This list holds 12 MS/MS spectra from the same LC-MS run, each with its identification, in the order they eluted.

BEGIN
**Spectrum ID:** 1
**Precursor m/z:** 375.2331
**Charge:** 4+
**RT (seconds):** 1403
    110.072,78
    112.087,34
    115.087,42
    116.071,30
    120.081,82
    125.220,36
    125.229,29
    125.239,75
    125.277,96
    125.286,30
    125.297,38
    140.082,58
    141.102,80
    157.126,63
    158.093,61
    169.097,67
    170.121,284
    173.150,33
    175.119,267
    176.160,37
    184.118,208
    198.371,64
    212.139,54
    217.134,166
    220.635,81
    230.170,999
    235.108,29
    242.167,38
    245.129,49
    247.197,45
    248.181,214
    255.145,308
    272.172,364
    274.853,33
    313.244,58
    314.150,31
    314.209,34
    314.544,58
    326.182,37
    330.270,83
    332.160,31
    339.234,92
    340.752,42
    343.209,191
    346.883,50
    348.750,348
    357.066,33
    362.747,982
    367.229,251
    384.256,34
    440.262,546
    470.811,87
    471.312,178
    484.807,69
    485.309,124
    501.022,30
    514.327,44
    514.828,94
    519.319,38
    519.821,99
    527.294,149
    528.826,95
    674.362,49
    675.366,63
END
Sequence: (+229.16)-HK(+229.16)PFSPAPR selected as M+3
Match confidence: near certain
PTMs: a TMT 6/10/11-plex tag on the N-terminus and a TMT 6/10/11-plex tag on K2
Molecular formula: C64[13C]8H113N17[15N]2O15
Explained intensity: 69%
Fragment ions: 175.119 = y1, 272.172 = y2, 343.209 = y3, 440.262 = y4, 220.635 = y4(2+), 527.294 = y5, 674.362 = y6, 367.229 = b1, 184.118 = b1(2+), 362.747 = b2(2+), 242.167 = b2(3+), 484.807 = b4(2+), 158.093 = y1-NH3, 255.145 = y2-NH3, 326.182 = y3-NH3, 519.319 = b5-H2O(2+), 339.234 = a1, 141.102 = int(PA-CO), 169.097 = int(PA), 217.134 = int(PF-CO), 235.108 = int(FS), 245.129 = int(PF), 314.150 = int(PFS-H2O), 332.160 = int(PFS), 110.072 = H immonium, 112.087 = R-NH3 immonium, 120.081 = F immonium, 230.170 = whole tag, 485.309 = b4(2+) isotope, 519.821 = b5-H2O(2+) isotope, 675.366 = y6 isotope

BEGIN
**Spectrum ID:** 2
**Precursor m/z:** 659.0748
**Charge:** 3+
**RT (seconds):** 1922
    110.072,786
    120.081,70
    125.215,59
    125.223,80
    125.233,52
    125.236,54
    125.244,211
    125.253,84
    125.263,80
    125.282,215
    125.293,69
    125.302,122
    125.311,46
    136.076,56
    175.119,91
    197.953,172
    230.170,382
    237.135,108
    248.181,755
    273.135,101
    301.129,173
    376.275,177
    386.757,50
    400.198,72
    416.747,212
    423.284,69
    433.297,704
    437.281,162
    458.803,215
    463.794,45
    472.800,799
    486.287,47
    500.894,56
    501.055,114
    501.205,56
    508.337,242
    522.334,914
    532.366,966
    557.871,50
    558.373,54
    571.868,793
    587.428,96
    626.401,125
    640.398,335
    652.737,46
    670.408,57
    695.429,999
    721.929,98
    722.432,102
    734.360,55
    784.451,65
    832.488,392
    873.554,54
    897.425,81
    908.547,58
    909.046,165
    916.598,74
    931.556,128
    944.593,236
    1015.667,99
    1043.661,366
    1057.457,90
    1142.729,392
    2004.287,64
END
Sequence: (+229.16)-K(+229.16)GQTAVVHYVGK(+229.16) selected as M+1
Match confidence: near certain
PTMs: a TMT 6/10/11-plex tag on the N-terminus, a TMT 6/10/11-plex tag on K1 and a TMT 6/10/11-plex tag on K12
Molecular formula: C82[13C]12H155N20[15N]3O22
Explained intensity: 72%
Fragment ions: 376.275 = y1, 433.297 = y2, 532.366 = y3, 695.429 = y4, 832.488 = y5, 416.747 = y5(2+), 931.556 = y6, 587.428 = b1, 386.757 = b3(2+), 873.554 = b4, 437.281 = b4(2+), 944.593 = b5, 472.800 = b5(2+), 1043.661 = b6, 522.334 = b6(2+), 1142.729 = b7, 571.868 = b7(2+), 640.398 = b8(2+), 721.929 = b9(2+), 463.794 = b5-H2O(2+), 916.598 = a5, 1015.667 = a6, 652.737 = precursor-H2O(3+), 237.135 = int(VH), 273.135 = int(HY-CO), 301.129 = int(HY), 400.198 = int(VHY), 110.072 = H immonium, 136.076 = Y immonium, 230.170 = whole tag, 722.432 = b9(2+) isotope

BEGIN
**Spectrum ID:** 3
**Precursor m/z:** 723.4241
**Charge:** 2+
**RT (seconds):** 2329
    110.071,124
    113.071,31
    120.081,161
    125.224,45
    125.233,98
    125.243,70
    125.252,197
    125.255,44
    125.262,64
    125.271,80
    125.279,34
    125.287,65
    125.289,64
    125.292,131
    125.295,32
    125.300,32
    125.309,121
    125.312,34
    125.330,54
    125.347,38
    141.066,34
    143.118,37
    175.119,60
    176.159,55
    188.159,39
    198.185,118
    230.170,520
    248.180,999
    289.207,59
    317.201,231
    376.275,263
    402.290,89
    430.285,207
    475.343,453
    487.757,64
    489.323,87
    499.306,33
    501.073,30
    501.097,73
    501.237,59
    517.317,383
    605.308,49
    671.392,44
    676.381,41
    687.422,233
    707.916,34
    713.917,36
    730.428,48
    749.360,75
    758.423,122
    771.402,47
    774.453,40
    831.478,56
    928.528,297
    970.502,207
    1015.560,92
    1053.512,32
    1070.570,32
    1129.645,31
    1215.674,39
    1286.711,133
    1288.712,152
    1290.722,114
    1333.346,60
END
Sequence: (+229.16)-SLSPGSPDVK(+229.16) selected as M+1
Match confidence: near certain
PTMs: a TMT 6/10/11-plex tag on the N-terminus and a TMT 6/10/11-plex tag on K10
Molecular formula: C58[13C]8H111N13[15N]2O20
Explained intensity: 47%
Fragment ions: 376.275 = y1, 475.343 = y2, 687.422 = y4, 774.453 = y5, 831.478 = y6, 928.528 = y7, 1015.560 = y8, 317.201 = b1, 430.285 = b2, 517.317 = b3, 671.392 = b5, 758.423 = b6, 970.502 = b8, 499.306 = b3-H2O, 289.207 = a1, 402.290 = a2, 489.323 = a3, 730.428 = a6, 713.917 = precursor-H2O(2+), 230.170 = whole tag

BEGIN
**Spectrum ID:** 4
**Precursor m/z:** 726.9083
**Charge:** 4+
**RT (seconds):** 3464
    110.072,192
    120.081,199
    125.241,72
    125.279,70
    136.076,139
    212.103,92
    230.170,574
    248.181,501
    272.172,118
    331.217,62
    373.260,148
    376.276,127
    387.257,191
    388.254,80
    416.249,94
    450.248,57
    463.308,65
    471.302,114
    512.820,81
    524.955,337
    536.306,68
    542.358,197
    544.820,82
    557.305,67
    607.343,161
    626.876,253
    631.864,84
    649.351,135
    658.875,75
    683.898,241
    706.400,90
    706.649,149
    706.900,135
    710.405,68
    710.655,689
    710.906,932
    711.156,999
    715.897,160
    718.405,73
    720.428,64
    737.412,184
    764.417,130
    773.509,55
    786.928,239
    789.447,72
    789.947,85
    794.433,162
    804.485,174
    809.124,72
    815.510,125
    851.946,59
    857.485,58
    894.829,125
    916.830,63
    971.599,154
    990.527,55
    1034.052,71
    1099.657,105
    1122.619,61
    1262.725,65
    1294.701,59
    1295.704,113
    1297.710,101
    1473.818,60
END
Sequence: (+229.16)-WK(+229.16)PAM(+15.99)IDNPNYQGVWK(+229.16)PR selected as M+1
Match confidence: near certain
PTMs: a TMT 6/10/11-plex tag on the N-terminus, a TMT 6/10/11-plex tag on K2, oxidation on M5 and a TMT 6/10/11-plex tag on K16
Molecular formula: C126[13C]12H210N31[15N]3O32S
Explained intensity: 52%
Fragment ions: 272.172 = y2, 815.510 = y4, 971.599 = y6, 1099.657 = y7, 1262.725 = y8, 631.864 = y8(2+), 1473.818 = y10, 737.412 = y10(2+), 794.433 = y11(2+), 851.946 = y12(2+), 416.249 = b1, 773.509 = b2, 387.257 = b2(2+), 471.302 = b4(2+), 544.820 = b5(2+), 658.875 = b7(2+), 715.897 = b8(2+), 764.417 = b9(2+), 536.306 = b5-NH3(2+), 388.254 = a1, 710.655 = precursor-CH4SO(4+), 136.076 = Y immonium, 230.170 = whole tag, 710.906 = precursor-CH4SO(4+) isotope, 711.156 = precursor-CH4SO(4+) 2nd isotope

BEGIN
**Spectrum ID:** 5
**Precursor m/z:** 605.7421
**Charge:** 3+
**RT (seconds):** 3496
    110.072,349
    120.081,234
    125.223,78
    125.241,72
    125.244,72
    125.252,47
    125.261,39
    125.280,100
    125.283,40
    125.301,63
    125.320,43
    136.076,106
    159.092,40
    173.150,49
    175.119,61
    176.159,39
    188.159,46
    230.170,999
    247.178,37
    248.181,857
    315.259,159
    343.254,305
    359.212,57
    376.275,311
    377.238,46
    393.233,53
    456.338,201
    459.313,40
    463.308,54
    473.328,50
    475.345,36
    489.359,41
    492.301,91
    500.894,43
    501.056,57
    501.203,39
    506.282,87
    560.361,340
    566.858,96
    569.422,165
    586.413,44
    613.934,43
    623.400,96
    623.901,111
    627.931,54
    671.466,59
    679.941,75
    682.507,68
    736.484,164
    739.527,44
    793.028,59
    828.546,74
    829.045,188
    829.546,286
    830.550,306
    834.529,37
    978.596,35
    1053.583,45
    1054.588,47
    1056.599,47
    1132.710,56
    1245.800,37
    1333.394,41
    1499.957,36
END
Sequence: (+229.16)-ILILGASK(+229.16)PSK(+229.16) selected as M+1
Match confidence: near certain
PTMs: a TMT 6/10/11-plex tag on the N-terminus, a TMT 6/10/11-plex tag on K8 and a TMT 6/10/11-plex tag on K11
Molecular formula: C76[13C]12H155N16[15N]3O20
Explained intensity: 44%
Fragment ions: 376.275 = y1, 463.308 = y2, 560.361 = y3, 459.313 = y4(2+), 1132.710 = y7, 566.858 = y7(2+), 1245.800 = y8, 623.400 = y8(2+), 679.941 = y9(2+), 736.484 = y10(2+), 343.254 = b1, 456.338 = b2, 569.422 = b3, 682.507 = b4, 739.527 = b5, 627.931 = b8(2+), 315.259 = a1, 230.170 = whole tag, 623.901 = y8(2+) isotope

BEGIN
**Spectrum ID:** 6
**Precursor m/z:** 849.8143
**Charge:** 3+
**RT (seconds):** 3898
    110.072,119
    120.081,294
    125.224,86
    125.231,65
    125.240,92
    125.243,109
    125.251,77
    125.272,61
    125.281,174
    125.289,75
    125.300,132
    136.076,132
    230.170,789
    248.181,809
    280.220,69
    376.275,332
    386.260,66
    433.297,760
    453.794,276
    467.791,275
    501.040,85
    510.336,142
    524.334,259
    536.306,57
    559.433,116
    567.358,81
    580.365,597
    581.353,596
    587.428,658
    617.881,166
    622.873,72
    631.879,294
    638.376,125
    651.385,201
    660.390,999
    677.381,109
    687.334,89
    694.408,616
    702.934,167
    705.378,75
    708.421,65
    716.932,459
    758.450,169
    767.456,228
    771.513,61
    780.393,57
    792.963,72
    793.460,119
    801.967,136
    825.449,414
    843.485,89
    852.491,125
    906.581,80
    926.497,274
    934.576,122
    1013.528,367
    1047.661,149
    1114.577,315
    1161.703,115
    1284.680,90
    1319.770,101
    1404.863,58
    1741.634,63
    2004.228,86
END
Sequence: (+229.16)-K(+229.16)PSYLNTGLTSTMNFGK(+229.16) selected as M+1
Match confidence: near certain
PTMs: a TMT 6/10/11-plex tag on the N-terminus, a TMT 6/10/11-plex tag on K1 and a TMT 6/10/11-plex tag on K17
Molecular formula: C106[13C]12H191N24[15N]3O32S
Explained intensity: 74%
Fragment ions: 376.275 = y1, 433.297 = y2, 580.365 = y3, 694.408 = y4, 825.449 = y5, 926.497 = y6, 1013.528 = y7, 1114.577 = y8, 1284.680 = y10, 587.428 = b1, 771.513 = b3, 386.260 = b3(2+), 934.576 = b4, 467.791 = b4(2+), 1047.661 = b5, 524.334 = b5(2+), 1161.703 = b6, 581.353 = b6(2+), 631.879 = b7(2+), 1319.770 = b8, 660.390 = b8(2+), 716.932 = b9(2+), 767.456 = b10(2+), 677.381 = y4-NH3, 622.873 = b7-H2O(2+), 651.385 = b8-H2O(2+), 708.421 = b9-NH3(2+), 758.450 = b10-H2O(2+), 801.967 = b11-H2O(2+), 852.491 = b12-H2O(2+), 559.433 = a1, 906.581 = a4, 120.081 = F immonium, 136.076 = Y immonium, 230.170 = whole tag

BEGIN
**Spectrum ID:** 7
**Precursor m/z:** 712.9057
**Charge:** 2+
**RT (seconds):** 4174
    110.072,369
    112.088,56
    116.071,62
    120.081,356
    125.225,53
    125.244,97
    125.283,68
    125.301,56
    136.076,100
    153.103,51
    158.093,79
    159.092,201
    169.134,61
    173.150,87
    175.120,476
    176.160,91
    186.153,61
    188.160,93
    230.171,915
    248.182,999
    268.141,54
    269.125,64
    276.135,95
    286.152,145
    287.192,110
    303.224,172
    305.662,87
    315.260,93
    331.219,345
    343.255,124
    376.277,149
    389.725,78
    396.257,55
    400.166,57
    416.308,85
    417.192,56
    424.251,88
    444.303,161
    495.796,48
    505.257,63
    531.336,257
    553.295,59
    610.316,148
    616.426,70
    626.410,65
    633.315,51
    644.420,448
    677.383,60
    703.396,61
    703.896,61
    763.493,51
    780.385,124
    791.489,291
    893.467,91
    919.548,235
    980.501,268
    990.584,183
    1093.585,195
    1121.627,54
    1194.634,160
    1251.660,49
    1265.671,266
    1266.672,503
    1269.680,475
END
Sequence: (+229.16)-TISLFQAMQR selected as M+1
Match confidence: very likely
PTMs: a TMT 6/10/11-plex tag on the N-terminus
Molecular formula: C60[13C]4H107N16[15N]O17S
Explained intensity: 52%
Fragment ions: 175.120 = y1, 505.257 = y4, 633.315 = y5, 780.385 = y6, 893.467 = y7, 980.501 = y8, 1093.585 = y9, 331.219 = b1, 444.303 = b2, 531.336 = b3, 644.420 = b4, 791.489 = b5, 919.548 = b6, 990.584 = b7, 1121.627 = b8, 158.093 = y1-NH3, 286.152 = y2-NH3, 417.192 = y3-NH3, 626.410 = b4-H2O, 303.224 = a1, 416.308 = a2, 616.426 = a4, 763.493 = a5, 703.396 = precursor-H2O(2+), 276.135 = int(FQ), 112.088 = R-NH3 immonium, 120.081 = F immonium, 230.171 = whole tag, 703.896 = precursor-H2O(2+) isotope

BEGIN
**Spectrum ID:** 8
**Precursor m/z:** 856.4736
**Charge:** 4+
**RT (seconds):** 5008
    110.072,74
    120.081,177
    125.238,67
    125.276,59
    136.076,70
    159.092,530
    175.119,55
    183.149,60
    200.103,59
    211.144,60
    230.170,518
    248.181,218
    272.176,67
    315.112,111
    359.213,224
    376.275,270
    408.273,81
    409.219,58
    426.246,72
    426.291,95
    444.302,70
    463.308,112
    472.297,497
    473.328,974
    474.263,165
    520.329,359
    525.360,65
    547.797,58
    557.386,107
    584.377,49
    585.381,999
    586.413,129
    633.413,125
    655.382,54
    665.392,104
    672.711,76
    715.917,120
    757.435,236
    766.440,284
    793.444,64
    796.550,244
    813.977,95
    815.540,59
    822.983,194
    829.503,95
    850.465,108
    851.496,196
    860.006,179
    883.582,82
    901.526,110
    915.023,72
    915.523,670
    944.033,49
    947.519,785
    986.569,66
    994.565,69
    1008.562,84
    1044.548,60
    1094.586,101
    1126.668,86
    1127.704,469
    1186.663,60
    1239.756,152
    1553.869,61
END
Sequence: (+229.16)-IK(+229.16)DNLTGETTLGQWIAQFPGC(+57.02)LGSK(+229.16) selected as M+1
Match confidence: very likely
PTMs: a TMT 6/10/11-plex tag on the N-terminus, a TMT 6/10/11-plex tag on K2, carbamidomethylation on C21 and a TMT 6/10/11-plex tag on K25
Molecular formula: C145[13C]12H252N35[15N]3O44S
Explained intensity: 48%
Fragment ions: 376.275 = y1, 463.308 = y2, 520.329 = y3, 633.413 = y4, 793.444 = y5, 850.465 = y6, 947.519 = y7, 474.263 = y7(2+), 1094.586 = y8, 547.797 = y8(2+), 815.540 = b3, 408.273 = b3(2+), 665.392 = b8(2+), 715.917 = b9(2+), 766.440 = b10(2+), 822.983 = b11(2+), 851.496 = b12(2+), 915.523 = b13(2+), 1008.562 = b14(2+), 757.435 = b10-H2O(2+), 813.977 = b11-H2O(2+), 200.103 = int(AQ), 315.112 = int(PGC(+57.02)), 120.081 = F immonium, 159.092 = W immonium, 230.170 = whole tag

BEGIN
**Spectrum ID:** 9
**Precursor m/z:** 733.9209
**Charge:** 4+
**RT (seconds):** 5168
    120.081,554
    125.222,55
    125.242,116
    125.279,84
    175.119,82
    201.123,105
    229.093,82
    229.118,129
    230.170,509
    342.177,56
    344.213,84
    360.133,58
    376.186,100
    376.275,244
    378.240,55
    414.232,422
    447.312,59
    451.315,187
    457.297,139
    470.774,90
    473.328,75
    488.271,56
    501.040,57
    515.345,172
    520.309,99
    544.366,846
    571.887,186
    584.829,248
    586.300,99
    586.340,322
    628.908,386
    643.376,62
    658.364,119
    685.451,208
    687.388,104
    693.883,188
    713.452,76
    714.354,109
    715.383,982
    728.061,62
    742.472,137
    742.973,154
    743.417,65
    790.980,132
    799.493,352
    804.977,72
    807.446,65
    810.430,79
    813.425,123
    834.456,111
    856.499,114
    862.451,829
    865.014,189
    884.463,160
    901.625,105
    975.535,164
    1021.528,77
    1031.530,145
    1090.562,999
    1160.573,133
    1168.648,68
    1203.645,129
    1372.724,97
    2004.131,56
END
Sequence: (+229.16)-NLEEFIDIMNNLNLQK(+229.16)PAK(+229.16) selected as M+1
Match confidence: near certain
PTMs: a TMT 6/10/11-plex tag on the N-terminus, a TMT 6/10/11-plex tag on K16 and a TMT 6/10/11-plex tag on K19
Molecular formula: C123[13C]12H222N29[15N]3O37S
Explained intensity: 74%
Fragment ions: 376.275 = y1, 447.312 = y2, 544.366 = y3, 901.625 = y4, 451.315 = y4(2+), 515.345 = y5(2+), 571.887 = y6(2+), 628.908 = y7(2+), 685.451 = y8(2+), 742.472 = y9(2+), 799.493 = y10(2+), 865.014 = y11(2+), 344.213 = b1, 457.297 = b2, 586.340 = b3, 715.383 = b4, 862.451 = b5, 975.535 = b6, 1090.562 = b7, 1203.645 = b8, 790.980 = y10-NH3(2+), 856.499 = y11-NH3(2+), 687.388 = a4, 834.456 = a5, 201.123 = int(ID-CO), 229.093 = int(NN), 229.118 = int(ID), 342.177 = int(NNL), 360.133 = int(MNN), 376.186 = int(FID), 713.452 = int(NLQK(+229.16)), 120.081 = F immonium, 230.170 = whole tag, 742.973 = y9(2+) isotope

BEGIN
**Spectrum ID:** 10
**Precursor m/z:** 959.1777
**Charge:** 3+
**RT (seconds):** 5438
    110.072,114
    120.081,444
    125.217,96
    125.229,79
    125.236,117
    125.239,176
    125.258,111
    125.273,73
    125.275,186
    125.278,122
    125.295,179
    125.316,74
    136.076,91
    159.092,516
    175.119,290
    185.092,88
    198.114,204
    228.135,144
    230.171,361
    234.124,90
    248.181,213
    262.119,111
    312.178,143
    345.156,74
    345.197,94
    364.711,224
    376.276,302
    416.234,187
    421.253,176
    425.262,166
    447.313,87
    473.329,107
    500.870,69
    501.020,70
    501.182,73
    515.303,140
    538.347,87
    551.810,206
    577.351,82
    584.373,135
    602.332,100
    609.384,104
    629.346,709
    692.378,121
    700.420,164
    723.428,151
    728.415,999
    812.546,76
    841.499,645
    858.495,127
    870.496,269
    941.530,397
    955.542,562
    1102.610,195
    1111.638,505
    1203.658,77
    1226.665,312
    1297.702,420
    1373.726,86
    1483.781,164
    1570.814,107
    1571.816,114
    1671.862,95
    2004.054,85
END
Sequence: (+229.16)-ADVNVLNFTTSWADGLAFNAILHR selected as M+1
Match confidence: near certain
PTMs: a TMT 6/10/11-plex tag on the N-terminus
Molecular formula: C128[13C]4H201N34[15N]O37
Explained intensity: 69%
Fragment ions: 175.119 = y1, 312.178 = y2, 425.262 = y3, 538.347 = y4, 609.384 = y5, 723.428 = y6, 870.496 = y7, 941.530 = y8, 1111.638 = y10, 1226.665 = y11, 1297.702 = y12, 1483.781 = y13, 1570.814 = y14, 1671.862 = y15, 416.234 = b2, 515.303 = b3, 629.346 = b4, 728.415 = b5, 841.499 = b6, 955.542 = b7, 1102.610 = b8, 1203.658 = b9, 1373.726 = b11-H2O, 700.420 = a5, 228.135 = int(LN), 234.124 = int(NF-CO), 262.119 = int(NF), 345.156 = int(SWA), 110.072 = H immonium, 120.081 = F immonium, 159.092 = W immonium, 230.171 = whole tag, 1571.816 = y14 isotope

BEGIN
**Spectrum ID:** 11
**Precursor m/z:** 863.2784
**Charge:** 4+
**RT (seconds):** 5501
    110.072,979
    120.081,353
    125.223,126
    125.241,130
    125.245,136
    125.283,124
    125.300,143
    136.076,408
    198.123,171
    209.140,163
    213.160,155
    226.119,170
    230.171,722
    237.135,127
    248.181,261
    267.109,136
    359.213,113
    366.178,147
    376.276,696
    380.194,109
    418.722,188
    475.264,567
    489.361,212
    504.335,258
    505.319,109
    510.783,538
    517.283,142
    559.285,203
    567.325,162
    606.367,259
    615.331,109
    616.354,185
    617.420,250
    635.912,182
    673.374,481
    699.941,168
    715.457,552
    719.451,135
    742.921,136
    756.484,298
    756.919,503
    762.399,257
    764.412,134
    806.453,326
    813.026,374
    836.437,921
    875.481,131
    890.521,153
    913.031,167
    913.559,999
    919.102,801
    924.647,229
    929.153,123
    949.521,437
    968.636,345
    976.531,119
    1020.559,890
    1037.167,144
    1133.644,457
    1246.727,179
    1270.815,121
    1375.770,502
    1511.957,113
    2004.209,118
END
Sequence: (+229.16)-ESAVGYLALLEHVLVIIQK(+229.16)PTPELK(+229.16) selected as M+2
Match confidence: near certain
PTMs: a TMT 6/10/11-plex tag on the N-terminus, a TMT 6/10/11-plex tag on K19 and a TMT 6/10/11-plex tag on K25
Molecular formula: C153[13C]12H274N33[15N]3O42
Explained intensity: 69%
Fragment ions: 376.276 = y1, 489.361 = y2, 715.457 = y4, 913.559 = y6, 1270.815 = y7, 635.912 = y7(2+), 699.941 = y8(2+), 1511.957 = y9, 756.484 = y9(2+), 813.026 = y10(2+), 919.102 = y12(2+), 968.636 = y13(2+), 1037.167 = y14(2+), 359.213 = b1, 517.283 = b3, 616.354 = b4, 673.374 = b5, 836.437 = b6, 949.521 = b7, 1020.559 = b8, 1133.644 = b9, 1246.727 = b10, 1375.770 = b11, 756.919 = b12(2+), 806.453 = b13(2+), 209.140 = int(HV-CO), 213.160 = int(VL), 237.135 = int(HV), 267.109 = int(EH), 366.178 = int(EHV), 380.194 = int(LEH), 110.072 = H immonium, 136.076 = Y immonium, 230.171 = whole tag

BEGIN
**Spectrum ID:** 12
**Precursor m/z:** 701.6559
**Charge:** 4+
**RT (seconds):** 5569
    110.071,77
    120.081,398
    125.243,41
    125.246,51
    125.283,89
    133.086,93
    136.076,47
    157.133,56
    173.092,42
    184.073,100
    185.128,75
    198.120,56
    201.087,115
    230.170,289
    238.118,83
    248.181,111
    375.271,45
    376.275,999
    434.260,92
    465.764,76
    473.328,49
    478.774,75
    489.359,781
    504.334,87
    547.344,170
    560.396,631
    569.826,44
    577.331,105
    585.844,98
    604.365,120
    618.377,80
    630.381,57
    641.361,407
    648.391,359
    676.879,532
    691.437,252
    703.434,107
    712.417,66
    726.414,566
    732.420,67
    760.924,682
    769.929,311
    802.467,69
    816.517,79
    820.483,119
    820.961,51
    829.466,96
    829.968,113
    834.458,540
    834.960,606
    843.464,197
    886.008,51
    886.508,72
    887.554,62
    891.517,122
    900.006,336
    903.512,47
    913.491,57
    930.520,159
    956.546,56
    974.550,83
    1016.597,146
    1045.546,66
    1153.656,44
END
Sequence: (+229.16)-AFGVVIAEHQAVSFLLAEMALK(+229.16) selected as M+1
Match confidence: very likely
PTMs: a TMT 6/10/11-plex tag on the N-terminus and a TMT 6/10/11-plex tag on K22
Molecular formula: C125[13C]8H214N28[15N]2O33S
Explained intensity: 76%
Fragment ions: 376.275 = y1, 489.359 = y2, 560.396 = y3, 691.437 = y4, 820.483 = y5, 891.517 = y6, 604.365 = b4, 703.434 = b5, 816.517 = b6, 887.554 = b7, 1016.597 = b8, 1153.656 = b9, 577.331 = b9(2+), 641.361 = b10(2+), 676.879 = b11(2+), 726.414 = b12(2+), 769.929 = b13(2+), 843.464 = b14(2+), 900.006 = b15(2+), 956.546 = b16(2+), 802.467 = y5-H2O, 760.924 = b13-H2O(2+), 834.458 = b14-H2O(2+), 157.133 = int(IA-CO), 173.092 = int(AE-CO), 185.128 = int(IA), 201.087 = int(AE), 110.071 = H immonium, 120.081 = F immonium, 230.170 = whole tag, 834.960 = b14-H2O(2+) isotope

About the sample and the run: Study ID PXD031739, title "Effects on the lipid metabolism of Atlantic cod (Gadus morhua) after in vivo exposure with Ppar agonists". Taxon: Gadus morhua. Juvenile male Atlantic cod were injected with the Ppar agonists WY-14,643 or GW501516 at low and high dose, or with solvent control. Liver proteomics with TMT 10-plex labelling was used to study effects on lipid metabolism. Experimental condition: material: liver. Proteins were subjected to digestion with trypsin. Peptides were fragmented with HCD and the spectra were recorded on Q Exactive.